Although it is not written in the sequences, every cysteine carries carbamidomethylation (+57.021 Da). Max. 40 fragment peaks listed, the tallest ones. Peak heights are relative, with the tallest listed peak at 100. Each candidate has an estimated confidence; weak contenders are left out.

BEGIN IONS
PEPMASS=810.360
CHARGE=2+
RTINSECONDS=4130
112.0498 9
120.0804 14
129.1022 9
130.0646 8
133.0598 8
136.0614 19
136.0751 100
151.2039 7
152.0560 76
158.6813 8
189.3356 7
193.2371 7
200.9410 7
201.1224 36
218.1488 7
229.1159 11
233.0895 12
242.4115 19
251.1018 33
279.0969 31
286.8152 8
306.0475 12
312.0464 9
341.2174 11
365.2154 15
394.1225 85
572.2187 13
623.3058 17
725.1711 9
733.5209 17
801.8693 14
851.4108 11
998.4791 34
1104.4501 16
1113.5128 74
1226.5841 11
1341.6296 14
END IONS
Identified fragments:
120.0804	imm. F
129.1022	y1-H2O
136.0751	imm. Y
201.1224	y2-NH3
218.1488	y2
229.1159	int. DI
251.1018	a2
279.0969	b2
365.2154	y3
394.1225	b3
623.3058	y5
851.4108	y7
998.4791	y8
1113.5128	y9
1226.5841	y10
1341.6296	y11
Proposed sequence: YDDIDFDIEEFAK
Chance of being right: 99%
Molecular formula: C74H102N14O27

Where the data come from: The sample material stems from Homo sapiens. Experimental condition: strain: HCA2-hTert; material: primary fibroblasts; genotype: wild type; treatment: heavy SILAC labeling (13C6 Arg, 13C6 Lys); time: 4 days of labeling; medium: SILAC MEM with 15% dialyzed FBS; setting: confluent quiescent culture; fraction: 2. Fragment ions were generated by HCD.